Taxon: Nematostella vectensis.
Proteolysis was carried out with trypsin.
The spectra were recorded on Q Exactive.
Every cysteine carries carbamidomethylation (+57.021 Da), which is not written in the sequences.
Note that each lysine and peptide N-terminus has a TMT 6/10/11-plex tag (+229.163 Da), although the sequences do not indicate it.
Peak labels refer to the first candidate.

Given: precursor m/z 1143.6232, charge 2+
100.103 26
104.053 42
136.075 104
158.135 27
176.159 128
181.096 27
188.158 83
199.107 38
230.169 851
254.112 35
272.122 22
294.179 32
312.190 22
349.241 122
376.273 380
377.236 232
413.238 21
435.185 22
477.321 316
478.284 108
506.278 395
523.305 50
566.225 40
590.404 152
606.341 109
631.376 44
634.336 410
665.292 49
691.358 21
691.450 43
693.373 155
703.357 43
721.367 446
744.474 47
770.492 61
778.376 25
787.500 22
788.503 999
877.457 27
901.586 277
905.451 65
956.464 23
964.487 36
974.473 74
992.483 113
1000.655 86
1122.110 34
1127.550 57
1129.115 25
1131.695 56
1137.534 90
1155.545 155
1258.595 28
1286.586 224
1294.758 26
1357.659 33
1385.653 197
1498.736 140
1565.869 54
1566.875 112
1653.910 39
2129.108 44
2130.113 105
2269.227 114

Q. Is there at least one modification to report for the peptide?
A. No reportable modification.

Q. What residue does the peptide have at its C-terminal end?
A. That is lysine (K).

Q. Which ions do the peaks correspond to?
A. 376.273 = y1, 477.321 = y2, 590.404 = y3, 691.450 = y4, 788.503 = y5, 901.586 = y6, 1000.655 = y7, 1131.695 = y8, 1294.758 = y9, 1565.869 = y12, 377.236 = b1, 506.278 = b2, 634.336 = b3, 721.367 = b4, 905.451 = b6, 992.483 = b7, 1155.545 = b8, 1286.586 = b9, 1385.653 = b10, 1498.736 = b11, 770.492 = y5-H2O, 703.357 = b4-H2O, 974.473 = b7-H2O, 1137.534 = b8-H2O, 349.241 = a1, 478.284 = a2, 606.341 = a3, 693.373 = a4, 877.457 = a6, 964.487 = a7, 1127.550 = a8, 1258.595 = a9, 1357.659 = a10, 181.096 = internal PT-H2O, 199.107 = internal PT, 254.112 = internal SPS-H2O, 272.122 = internal SPS, 294.179 = internal LPT-H2O, 312.190 = internal LPT, 413.238 = internal PTLT, 435.185 = internal PSSY, 566.225 = internal PSSYM, 665.292 = internal PSSYMV, 104.053 = Imm-M, 136.075 = Imm-Y, 230.169 = cleaved tag

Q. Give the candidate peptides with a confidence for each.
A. FEQSPSSYMVLPTLTK - 0.99